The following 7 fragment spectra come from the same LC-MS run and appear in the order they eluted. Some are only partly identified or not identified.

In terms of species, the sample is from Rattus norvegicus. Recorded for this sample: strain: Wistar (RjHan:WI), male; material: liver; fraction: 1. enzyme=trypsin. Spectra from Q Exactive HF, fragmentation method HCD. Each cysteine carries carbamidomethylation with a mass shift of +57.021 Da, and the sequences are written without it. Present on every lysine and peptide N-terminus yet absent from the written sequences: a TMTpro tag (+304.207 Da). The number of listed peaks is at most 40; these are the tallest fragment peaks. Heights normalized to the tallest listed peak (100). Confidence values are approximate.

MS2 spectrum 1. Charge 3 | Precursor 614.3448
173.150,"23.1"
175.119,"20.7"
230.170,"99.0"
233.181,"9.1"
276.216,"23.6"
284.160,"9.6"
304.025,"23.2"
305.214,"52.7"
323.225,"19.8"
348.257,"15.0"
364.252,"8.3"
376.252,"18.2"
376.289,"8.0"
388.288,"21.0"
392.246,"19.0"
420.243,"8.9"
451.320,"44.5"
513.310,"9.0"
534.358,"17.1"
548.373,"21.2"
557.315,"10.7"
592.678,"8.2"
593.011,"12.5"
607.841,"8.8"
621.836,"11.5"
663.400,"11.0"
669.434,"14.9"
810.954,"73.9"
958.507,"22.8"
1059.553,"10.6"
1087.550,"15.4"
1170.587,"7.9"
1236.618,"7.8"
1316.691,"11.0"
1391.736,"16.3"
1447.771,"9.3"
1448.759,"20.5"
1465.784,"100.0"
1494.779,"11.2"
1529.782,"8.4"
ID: SKCEEM[+15.9949]K at M+1, probability 70%
Assigned peaks:
173.150,"23.1" [unassigned]
175.119,"20.7" [unassigned]
230.170,"99.0" [unassigned]
233.181,"9.1" [unassigned]
276.216,"23.6" [unassigned]
284.160,"9.6" [unassigned]
304.025,"23.2" [unassigned]
305.214,"52.7" [whole tag]
323.225,"19.8" [unassigned]
348.257,"15.0" [unassigned]
364.252,"8.3" [a1]
376.252,"18.2" [unassigned]
376.289,"8.0" [unassigned]
388.288,"21.0" [unassigned]
392.246,"19.0" [b1]
420.243,"8.9" [unassigned]
451.320,"44.5" [y1]
513.310,"9.0" [unassigned]
534.358,"17.1" [y2-64]
548.373,"21.2" [unassigned]
557.315,"10.7" [b4^2]
592.678,"8.2" [parent-64^3]
593.011,"12.5" [parent-64^3 13C]
607.841,"8.8" [unassigned]
621.836,"11.5" [b5^2]
663.400,"11.0" [y3-64]
669.434,"14.9" [unassigned]
810.954,"73.9" [unassigned]
958.507,"22.8" [unassigned]
1059.553,"10.6" [unassigned]
1087.550,"15.4" [unassigned]
1170.587,"7.9" [unassigned]
1236.618,"7.8" [unassigned]
1316.691,"11.0" [unassigned]
1391.736,"16.3" [unassigned]
1447.771,"9.3" [unassigned]
1448.759,"20.5" [unassigned]
1465.784,"100.0" [unassigned]
1494.779,"11.2" [unassigned]
1529.782,"8.4" [unassigned]

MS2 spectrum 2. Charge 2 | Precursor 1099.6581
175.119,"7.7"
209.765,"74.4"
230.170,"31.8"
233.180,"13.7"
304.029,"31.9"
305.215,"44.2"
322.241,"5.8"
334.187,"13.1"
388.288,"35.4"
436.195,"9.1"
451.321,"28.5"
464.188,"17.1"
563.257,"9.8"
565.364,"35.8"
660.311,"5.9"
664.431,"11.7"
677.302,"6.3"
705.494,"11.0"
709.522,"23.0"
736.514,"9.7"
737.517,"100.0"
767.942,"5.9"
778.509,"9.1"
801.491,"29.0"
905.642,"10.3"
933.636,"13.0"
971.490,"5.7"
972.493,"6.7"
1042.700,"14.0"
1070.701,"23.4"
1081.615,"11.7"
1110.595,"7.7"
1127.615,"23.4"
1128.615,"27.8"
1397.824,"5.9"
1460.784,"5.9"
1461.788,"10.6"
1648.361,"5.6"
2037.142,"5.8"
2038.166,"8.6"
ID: KPVHPNDHVNK at M+1, probability 99%
Chemical formula: C80[13C]21H164N22[15N]6O25 | Stretches of unproven order: P2-V3, P5-D7
Assigned peaks:
175.119,"7.7" [unassigned]
209.765,"74.4" [unassigned]
230.170,"31.8" [unassigned]
233.180,"13.7" [unassigned]
304.029,"31.9" [unassigned]
305.215,"44.2" [whole tag]
322.241,"5.8" [unassigned]
334.187,"13.1" [int(PVH)]
388.288,"35.4" [unassigned]
436.195,"9.1" [unassigned]
451.321,"28.5" [y1]
464.188,"17.1" [int(HPND)]
563.257,"9.8" [int(PNDHV)]
565.364,"35.8" [y2]
660.311,"5.9" [int(PVHPND)]
664.431,"11.7" [y3]
677.302,"6.3" [int(PNDHVN)]
705.494,"11.0" [unassigned]
709.522,"23.0" [a1]
736.514,"9.7" [unassigned]
737.517,"100.0" [b1]
767.942,"5.9" [unassigned]
778.509,"9.1" [unassigned]
801.491,"29.0" [y4]
905.642,"10.3" [a3]
933.636,"13.0" [b3]
971.490,"5.7" [unassigned]
972.493,"6.7" [unassigned]
1042.700,"14.0" [a4]
1070.701,"23.4" [b4]
1081.615,"11.7" [unassigned]
1110.595,"7.7" [y7-17]
1127.615,"23.4" [y7]
1128.615,"27.8" [y7 13C]
1397.824,"5.9" [unassigned]
1460.784,"5.9" [y10]
1461.788,"10.6" [y10 13C]
1648.361,"5.6" [unassigned]
2037.142,"5.8" [unassigned]
2038.166,"8.6" [unassigned]

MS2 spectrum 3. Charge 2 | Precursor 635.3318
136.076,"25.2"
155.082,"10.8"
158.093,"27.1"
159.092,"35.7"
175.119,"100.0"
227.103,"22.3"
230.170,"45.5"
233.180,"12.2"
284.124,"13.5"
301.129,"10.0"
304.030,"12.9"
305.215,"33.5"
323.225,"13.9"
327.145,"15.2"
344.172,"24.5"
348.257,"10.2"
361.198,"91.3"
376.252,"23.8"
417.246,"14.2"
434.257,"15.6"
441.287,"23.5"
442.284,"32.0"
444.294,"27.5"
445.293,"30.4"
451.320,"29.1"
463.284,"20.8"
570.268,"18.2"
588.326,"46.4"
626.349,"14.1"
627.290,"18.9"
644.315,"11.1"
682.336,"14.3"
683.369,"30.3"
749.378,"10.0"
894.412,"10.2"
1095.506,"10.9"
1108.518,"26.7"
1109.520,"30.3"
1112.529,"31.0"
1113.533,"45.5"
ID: ASYGPEWR, probability 99%
Chemical formula: C52[13C]7H85N13[15N]2O16 | Stretches of unproven order: P5-E6
Assigned peaks:
136.076,"25.2" [Y immonium]
155.082,"10.8" [int(GP)]
158.093,"27.1" [y1-17]
159.092,"35.7" [W immonium]
175.119,"100.0" [y1]
227.103,"22.3" [int(PE)]
230.170,"45.5" [unassigned]
233.180,"12.2" [unassigned]
284.124,"13.5" [int(GPE)]
301.129,"10.0" [unassigned]
304.030,"12.9" [unassigned]
305.215,"33.5" [whole tag]
323.225,"13.9" [unassigned]
327.145,"15.2" [unassigned]
344.172,"24.5" [y2-17]
348.257,"10.2" [a1]
361.198,"91.3" [y2]
376.252,"23.8" [b1]
417.246,"14.2" [unassigned]
434.257,"15.6" [unassigned]
441.287,"23.5" [unassigned]
442.284,"32.0" [unassigned]
444.294,"27.5" [unassigned]
445.293,"30.4" [unassigned]
451.320,"29.1" [unassigned]
463.284,"20.8" [b2]
570.268,"18.2" [y4-17]
588.326,"46.4" [unassigned]
626.349,"14.1" [b3]
627.290,"18.9" [y5-17]
644.315,"11.1" [y5]
682.336,"14.3" [unassigned]
683.369,"30.3" [b4]
749.378,"10.0" [unassigned]
894.412,"10.2" [y7]
1095.506,"10.9" [unassigned]
1108.518,"26.7" [unassigned]
1109.520,"30.3" [unassigned]
1112.529,"31.0" [unassigned]
1113.533,"45.5" [unassigned]

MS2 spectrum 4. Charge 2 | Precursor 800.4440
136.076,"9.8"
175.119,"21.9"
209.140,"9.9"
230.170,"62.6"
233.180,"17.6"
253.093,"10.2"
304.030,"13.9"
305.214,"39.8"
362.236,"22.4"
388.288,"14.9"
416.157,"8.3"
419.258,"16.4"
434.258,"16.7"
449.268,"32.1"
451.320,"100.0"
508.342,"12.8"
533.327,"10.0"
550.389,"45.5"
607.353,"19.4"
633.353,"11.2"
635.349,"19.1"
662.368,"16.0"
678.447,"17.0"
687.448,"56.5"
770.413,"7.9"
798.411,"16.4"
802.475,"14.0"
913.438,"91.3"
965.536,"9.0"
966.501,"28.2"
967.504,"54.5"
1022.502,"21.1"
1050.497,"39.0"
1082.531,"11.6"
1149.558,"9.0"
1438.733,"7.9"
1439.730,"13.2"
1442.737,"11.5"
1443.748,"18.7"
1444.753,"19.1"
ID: GSWYDHVK, probability 99%
Chemical formula: C62[13C]14H112N14[15N]4O19 | Stretches of unproven order: none
Assigned peaks:
136.076,"9.8" [Y immonium]
175.119,"21.9" [unassigned]
209.140,"9.9" [unassigned]
230.170,"62.6" [unassigned]
233.180,"17.6" [unassigned]
253.093,"10.2" [int(DH)]
304.030,"13.9" [unassigned]
305.214,"39.8" [whole tag]
362.236,"22.4" [b1]
388.288,"14.9" [unassigned]
416.157,"8.3" [int(YDH)]
419.258,"16.4" [unassigned]
434.258,"16.7" [unassigned]
449.268,"32.1" [b2]
451.320,"100.0" [y1]
508.342,"12.8" [unassigned]
533.327,"10.0" [unassigned]
550.389,"45.5" [y2]
607.353,"19.4" [a3]
633.353,"11.2" [unassigned]
635.349,"19.1" [b3]
662.368,"16.0" [unassigned]
678.447,"17.0" [unassigned]
687.448,"56.5" [y3]
770.413,"7.9" [a4]
798.411,"16.4" [b4]
802.475,"14.0" [y4]
913.438,"91.3" [b5]
965.536,"9.0" [y5]
966.501,"28.2" [unassigned]
967.504,"54.5" [unassigned]
1022.502,"21.1" [a6]
1050.497,"39.0" [b6]
1082.531,"11.6" [unassigned]
1149.558,"9.0" [b7]
1438.733,"7.9" [unassigned]
1439.730,"13.2" [unassigned]
1442.737,"11.5" [unassigned]
1443.748,"18.7" [unassigned]
1444.753,"19.1" [unassigned]

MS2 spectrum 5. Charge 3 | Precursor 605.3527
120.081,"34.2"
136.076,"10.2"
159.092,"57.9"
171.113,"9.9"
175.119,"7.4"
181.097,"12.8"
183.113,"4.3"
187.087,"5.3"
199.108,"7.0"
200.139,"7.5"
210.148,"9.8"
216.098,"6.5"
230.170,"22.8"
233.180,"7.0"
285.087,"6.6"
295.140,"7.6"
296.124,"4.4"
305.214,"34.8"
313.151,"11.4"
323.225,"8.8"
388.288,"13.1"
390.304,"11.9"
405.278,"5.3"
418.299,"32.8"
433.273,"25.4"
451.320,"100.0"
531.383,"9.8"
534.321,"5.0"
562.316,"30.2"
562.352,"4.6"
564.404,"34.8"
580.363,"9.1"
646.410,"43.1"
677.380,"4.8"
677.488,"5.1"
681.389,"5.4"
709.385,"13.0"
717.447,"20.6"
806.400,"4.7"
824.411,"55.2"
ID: QEFDPTNLIK at M+1, probability 99%
Chemical formula: C70[13C]14H135N15[15N]4O24 | Stretches of unproven order: P5-N7
Assigned peaks:
120.081,"34.2" [F immonium]
136.076,"10.2" [unassigned]
159.092,"57.9" [unassigned]
171.113,"9.9" [int(PT-28)]
175.119,"7.4" [unassigned]
181.097,"12.8" [int(PT-18)]
183.113,"4.3" [unassigned]
187.087,"5.3" [unassigned]
199.108,"7.0" [int(PT)]
200.139,"7.5" [unassigned]
210.148,"9.8" [unassigned]
216.098,"6.5" [int(TN)]
230.170,"22.8" [unassigned]
233.180,"7.0" [unassigned]
285.087,"6.6" [unassigned]
295.140,"7.6" [int(PTN-18)]
296.124,"4.4" [unassigned]
305.214,"34.8" [whole tag]
313.151,"11.4" [int(PTN)]
323.225,"8.8" [unassigned]
388.288,"13.1" [unassigned]
390.304,"11.9" [unassigned]
405.278,"5.3" [a1]
418.299,"32.8" [unassigned]
433.273,"25.4" [b1]
451.320,"100.0" [y1]
531.383,"9.8" [unassigned]
534.321,"5.0" [a2]
562.316,"30.2" [b2]
562.352,"4.6" [unassigned]
564.404,"34.8" [y2]
580.363,"9.1" [unassigned]
646.410,"43.1" [unassigned]
677.380,"4.8" [unassigned]
677.488,"5.1" [y3]
681.389,"5.4" [a3]
709.385,"13.0" [b3]
717.447,"20.6" [unassigned]
806.400,"4.7" [b4-18]
824.411,"55.2" [b4]

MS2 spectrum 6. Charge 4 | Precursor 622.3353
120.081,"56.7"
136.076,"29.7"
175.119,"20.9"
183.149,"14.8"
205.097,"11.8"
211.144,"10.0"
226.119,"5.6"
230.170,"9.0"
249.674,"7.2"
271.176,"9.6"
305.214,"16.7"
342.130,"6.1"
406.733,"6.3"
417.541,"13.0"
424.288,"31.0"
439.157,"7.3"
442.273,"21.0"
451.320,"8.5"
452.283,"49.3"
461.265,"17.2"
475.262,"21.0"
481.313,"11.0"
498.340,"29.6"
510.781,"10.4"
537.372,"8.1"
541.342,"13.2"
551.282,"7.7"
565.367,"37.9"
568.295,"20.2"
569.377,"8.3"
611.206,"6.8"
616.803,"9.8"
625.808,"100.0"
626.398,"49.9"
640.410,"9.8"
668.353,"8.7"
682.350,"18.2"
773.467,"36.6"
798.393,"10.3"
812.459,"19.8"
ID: HVVGDHADDLYSVFGAPILR at M+1, probability 99%
Chemical formula: C107[13C]7H174N28[15N]2O32 | Stretches of unproven order: G4-D5, Y11-V13, P17-L19
Assigned peaks:
120.081,"56.7" [F immonium]
136.076,"29.7" [Y immonium]
175.119,"20.9" [y1]
183.149,"14.8" [int(PI-28)]
205.097,"11.8" [int(FG)]
211.144,"10.0" [int(PI)]
226.119,"5.6" [int(GAP)]
230.170,"9.0" [unassigned]
249.674,"7.2" [y4^2]
271.176,"9.6" [b2^2]
305.214,"16.7" [whole tag]
342.130,"6.1" [unassigned]
406.733,"6.3" [b5^2]
417.541,"13.0" [b9^3]
424.288,"31.0" [unassigned]
439.157,"7.3" [int(DHAD)]
442.273,"21.0" [b1]
451.320,"8.5" [unassigned]
452.283,"49.3" [unassigned]
461.265,"17.2" [unassigned]
475.262,"21.0" [b6^2]
481.313,"11.0" [y4-17]
498.340,"29.6" [y4]
510.781,"10.4" [b7^2]
537.372,"8.1" [unassigned]
541.342,"13.2" [b2]
551.282,"7.7" [unassigned]
565.367,"37.9" [unassigned]
568.295,"20.2" [b8^2]
569.377,"8.3" [y5]
611.206,"6.8" [unassigned]
616.803,"9.8" [b9-18^2]
625.808,"100.0" [b9^2]
626.398,"49.9" [y6]
640.410,"9.8" [b3]
668.353,"8.7" [unassigned]
682.350,"18.2" [b10^2]
773.467,"36.6" [y7]
798.393,"10.3" [b12-18^2]
812.459,"19.8" [b5]

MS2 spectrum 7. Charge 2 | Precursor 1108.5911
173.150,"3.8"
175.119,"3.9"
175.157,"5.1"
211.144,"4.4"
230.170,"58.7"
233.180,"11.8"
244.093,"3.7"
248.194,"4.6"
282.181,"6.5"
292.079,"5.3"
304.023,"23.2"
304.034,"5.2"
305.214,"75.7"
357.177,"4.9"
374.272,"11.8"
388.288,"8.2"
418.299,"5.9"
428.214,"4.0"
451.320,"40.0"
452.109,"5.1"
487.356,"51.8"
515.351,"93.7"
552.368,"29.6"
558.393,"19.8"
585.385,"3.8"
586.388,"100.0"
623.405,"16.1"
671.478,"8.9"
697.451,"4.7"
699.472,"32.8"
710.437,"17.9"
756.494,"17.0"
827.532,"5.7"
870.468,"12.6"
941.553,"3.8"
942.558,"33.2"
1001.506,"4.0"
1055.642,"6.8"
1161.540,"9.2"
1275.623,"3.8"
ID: PLALGADICMCSATK, probability 99%
Chemical formula: C82[13C]14H164N20[15N]4O28S3 | Stretches of unproven order: P1-L2
Assigned peaks:
173.150,"3.8" [unassigned]
175.119,"3.9" [unassigned]
175.157,"5.1" [unassigned]
211.144,"4.4" [unassigned]
230.170,"58.7" [unassigned]
233.180,"11.8" [unassigned]
244.093,"3.7" [int(GAD)]
248.194,"4.6" [unassigned]
282.181,"6.5" [unassigned]
292.079,"5.3" [int(CM)]
304.023,"23.2" [unassigned]
304.034,"5.2" [unassigned]
305.214,"75.7" [whole tag]
357.177,"4.9" [int(LGAD)]
374.272,"11.8" [a1]
388.288,"8.2" [unassigned]
418.299,"5.9" [unassigned]
428.214,"4.0" [unassigned]
451.320,"40.0" [y1]
452.109,"5.1" [int(CMC)]
487.356,"51.8" [a2]
515.351,"93.7" [b2]
552.368,"29.6" [y2]
558.393,"19.8" [a3]
585.385,"3.8" [unassigned]
586.388,"100.0" [b3]
623.405,"16.1" [y3]
671.478,"8.9" [a4]
697.451,"4.7" [unassigned]
699.472,"32.8" [b4]
710.437,"17.9" [y4]
756.494,"17.0" [b5]
827.532,"5.7" [b6]
870.468,"12.6" [y5]
941.553,"3.8" [unassigned]
942.558,"33.2" [b7]
1001.506,"4.0" [y6]
1055.642,"6.8" [b8]
1161.540,"9.2" [y7]
1275.623,"3.8" [unassigned]